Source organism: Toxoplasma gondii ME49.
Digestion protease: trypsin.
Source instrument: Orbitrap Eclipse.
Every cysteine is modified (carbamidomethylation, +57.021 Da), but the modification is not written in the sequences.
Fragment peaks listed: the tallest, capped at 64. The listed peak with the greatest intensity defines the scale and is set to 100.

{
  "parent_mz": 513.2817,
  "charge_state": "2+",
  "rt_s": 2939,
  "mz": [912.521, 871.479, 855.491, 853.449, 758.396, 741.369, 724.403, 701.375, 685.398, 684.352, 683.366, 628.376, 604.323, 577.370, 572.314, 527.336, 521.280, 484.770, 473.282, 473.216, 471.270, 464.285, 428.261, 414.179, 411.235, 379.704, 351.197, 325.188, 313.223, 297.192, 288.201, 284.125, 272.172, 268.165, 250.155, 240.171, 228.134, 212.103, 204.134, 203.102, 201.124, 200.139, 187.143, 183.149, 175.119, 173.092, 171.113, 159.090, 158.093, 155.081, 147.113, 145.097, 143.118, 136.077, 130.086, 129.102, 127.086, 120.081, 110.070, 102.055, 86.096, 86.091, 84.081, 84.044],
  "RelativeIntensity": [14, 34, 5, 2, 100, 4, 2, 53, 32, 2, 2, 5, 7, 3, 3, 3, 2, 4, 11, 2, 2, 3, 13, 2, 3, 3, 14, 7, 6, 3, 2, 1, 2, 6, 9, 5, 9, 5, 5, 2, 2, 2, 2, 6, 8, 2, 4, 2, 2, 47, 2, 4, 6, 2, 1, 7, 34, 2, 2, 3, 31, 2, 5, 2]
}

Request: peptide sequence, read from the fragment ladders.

Since the precursor at m/z 513.2817 has charge 2+, its neutral mass is 1024.549 Da.

y series, C-terminal end first, starting from the mass of water plus a proton (19.018):
y1 175.119: +156.101 = R
y2 288.201: +113.082 = L/I
y4 473.282: +185.081 = a gap (could be A + N, or G + Q, in either order)
y5 604.323: +131.041 = M
y6 701.375: +97.052 = P
y7 758.396: +57.021 = G
y8 871.479: +113.083 = L/I
From the final y ion to the whole peptide (MH+): 154.08 = a gap (could be G + P, in either order)

b ladder as read from the N-terminus, with a proton (1.007) as the base:
b2 155.081: +154.074 = a gap (could be G + P, in either order)
b3 268.165: +113.084 = L/I
b4 325.188: +57.023 = G

These steps get as far as [154.074]LGPM[185.081]LR, leaving the gaps open. Mass does not tell L from I, so L stands for either.

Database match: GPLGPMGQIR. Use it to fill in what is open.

Gap 154.074 -> GP (154.074)
Gap 185.081 -> GQ (185.080)
The whole peptide comes to 1024.549 Da, against 1024.549 measured.

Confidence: almost certain
Peak assignments: 84.04 (imm. Q-NH3); 86.10 (imm. L/I); 127.09 (a2); 143.12 (LG-CO internal); 155.08 (b2); 158.09 (y1-NH3); 171.11 (LG internal); 175.12 (y1); 240.17 (a3); 250.16 (b3-H2O); 268.17 (b3); 288.20 (y2); 297.19 (a4); 325.19 (b4); 379.70 (y7^2); 414.18 (PMGQ internal); 473.28 (y4); 484.77 (y9^2); 604.32 (y5); 684.35 (y6-NH3); 701.38 (y6); 741.37 (y7-NH3); 758.40 (y7); 871.48 (y8)